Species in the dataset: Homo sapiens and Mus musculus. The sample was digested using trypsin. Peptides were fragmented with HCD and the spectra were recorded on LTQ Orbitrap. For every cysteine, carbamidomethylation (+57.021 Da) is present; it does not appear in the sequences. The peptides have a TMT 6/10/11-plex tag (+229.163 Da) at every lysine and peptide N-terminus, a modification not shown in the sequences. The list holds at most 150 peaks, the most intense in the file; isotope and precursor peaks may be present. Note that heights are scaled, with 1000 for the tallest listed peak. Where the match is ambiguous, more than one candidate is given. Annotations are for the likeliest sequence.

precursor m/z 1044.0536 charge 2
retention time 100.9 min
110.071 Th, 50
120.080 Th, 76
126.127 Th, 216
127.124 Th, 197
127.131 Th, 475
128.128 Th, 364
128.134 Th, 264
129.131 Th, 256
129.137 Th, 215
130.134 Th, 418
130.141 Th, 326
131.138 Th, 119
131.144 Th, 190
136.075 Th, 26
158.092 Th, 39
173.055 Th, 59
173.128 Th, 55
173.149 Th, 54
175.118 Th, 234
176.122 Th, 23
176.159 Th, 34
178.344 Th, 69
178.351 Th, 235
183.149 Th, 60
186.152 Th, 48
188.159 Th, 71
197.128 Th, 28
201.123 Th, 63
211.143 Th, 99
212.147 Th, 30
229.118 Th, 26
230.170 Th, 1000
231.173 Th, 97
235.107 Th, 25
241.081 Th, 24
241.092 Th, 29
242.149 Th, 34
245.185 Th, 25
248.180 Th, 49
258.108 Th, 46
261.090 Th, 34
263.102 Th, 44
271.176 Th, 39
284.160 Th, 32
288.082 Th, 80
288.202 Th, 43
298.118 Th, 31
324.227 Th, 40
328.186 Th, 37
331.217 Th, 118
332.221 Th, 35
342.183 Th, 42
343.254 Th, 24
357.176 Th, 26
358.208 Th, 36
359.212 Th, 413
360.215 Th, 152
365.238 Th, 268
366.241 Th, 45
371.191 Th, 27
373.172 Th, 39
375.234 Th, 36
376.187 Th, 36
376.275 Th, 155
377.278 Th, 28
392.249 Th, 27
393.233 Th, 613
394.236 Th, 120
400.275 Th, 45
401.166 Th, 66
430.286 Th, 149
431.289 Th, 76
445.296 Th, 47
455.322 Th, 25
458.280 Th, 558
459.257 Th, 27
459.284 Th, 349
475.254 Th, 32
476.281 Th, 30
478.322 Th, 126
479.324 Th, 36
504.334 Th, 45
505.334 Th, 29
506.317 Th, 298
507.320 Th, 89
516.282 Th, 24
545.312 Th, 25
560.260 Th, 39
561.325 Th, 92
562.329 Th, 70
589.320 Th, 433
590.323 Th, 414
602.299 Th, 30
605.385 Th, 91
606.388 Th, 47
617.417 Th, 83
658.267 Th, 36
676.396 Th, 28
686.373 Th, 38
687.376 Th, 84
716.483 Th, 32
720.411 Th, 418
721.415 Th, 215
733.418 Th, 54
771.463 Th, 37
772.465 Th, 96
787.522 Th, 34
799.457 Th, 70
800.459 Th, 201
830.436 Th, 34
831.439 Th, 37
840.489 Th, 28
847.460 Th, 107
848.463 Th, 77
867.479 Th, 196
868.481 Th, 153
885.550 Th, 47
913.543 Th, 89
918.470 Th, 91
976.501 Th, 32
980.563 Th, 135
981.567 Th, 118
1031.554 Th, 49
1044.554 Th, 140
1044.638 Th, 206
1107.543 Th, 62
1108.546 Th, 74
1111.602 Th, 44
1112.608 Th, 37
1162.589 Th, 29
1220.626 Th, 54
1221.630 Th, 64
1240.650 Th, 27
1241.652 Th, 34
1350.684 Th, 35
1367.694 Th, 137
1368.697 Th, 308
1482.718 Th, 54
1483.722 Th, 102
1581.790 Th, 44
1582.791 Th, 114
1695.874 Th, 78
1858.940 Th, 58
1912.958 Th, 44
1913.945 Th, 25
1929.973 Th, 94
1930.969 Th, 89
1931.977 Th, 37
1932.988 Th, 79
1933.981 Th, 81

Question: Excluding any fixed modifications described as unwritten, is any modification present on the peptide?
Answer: No modification to report.

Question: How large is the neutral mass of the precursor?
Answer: Mass (neutral) 2086.093 Da, computed as (m/z − 1.00728) × 2.

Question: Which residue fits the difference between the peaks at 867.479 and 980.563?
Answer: It works out to 113.084, which fits leucine or isoleucine (L/I) (residue mass 113.084).

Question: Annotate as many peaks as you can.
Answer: 120.08 is Imm-F, 126.13 is reporter ion, 127.12 is reporter ion, 127.13 is reporter ion, 128.13 is reporter ion, 128.13 is reporter ion, 129.13 is reporter ion, 129.14 is reporter ion, 130.13 is reporter ion, 130.14 is reporter ion, 131.14 is reporter ion, 131.14 is reporter ion, 136.08 is Imm-Y, 158.09 is y(1)-NH3, 175.12 is y(1), 176.12 is y(1) isotope, 230.17 is intact tag, 231.17 is intact tag isotope, 271.18 is y(2)-NH3, 288.20 is y(2), 328.19 is int(IVD), 358.21 is y(3)-NH3, 365.24 is a(1), 366.24 is a(1) isotope, 375.23 is y(3), 376.19 is int(DFL), 393.23 is b(1), 394.24 is b(1) isotope, 459.26 is y(4)-NH3, 475.25 is int(IVDF), 476.28 is y(4), 478.32 is a(2), 479.32 is a(2) isotope, 506.32 is b(2), 507.32 is b(2) isotope, 602.30 is y(11)-NH3++, 605.39 is b(3), 606.39 is b(3) isotope, 676.40 is y(6), 720.41 is b(4), 721.42 is b(4) isotope, 733.42 is y(7), 830.44 is y(8)-NH3, 847.46 is y(8), 848.46 is y(8) isotope, 867.48 is b(5), 868.48 is b(5) isotope, 976.50 is y(9), 980.56 is b(6), 981.57 is b(6) isotope, 1107.54 is y(10), 1108.55 is y(10) isotope, 1111.60 is b(7), 1112.61 is b(7) isotope, 1220.63 is y(11), 1221.63 is y(11) isotope, 1240.65 is b(8), 1241.65 is b(8) isotope, 1367.69 is y(12), 1482.72 is y(13), 1581.79 is y(14)

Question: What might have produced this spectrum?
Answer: YIVDFLMENGSITSIR (99%)

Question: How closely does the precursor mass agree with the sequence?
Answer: m/z calculated: 1044.0559. Resulting error: -2.2 ppm.

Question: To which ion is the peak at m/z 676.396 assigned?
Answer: The signal at m/z 676.396 corresponds to y(6), namely the last 6 residues (SITSIR), charge 1+.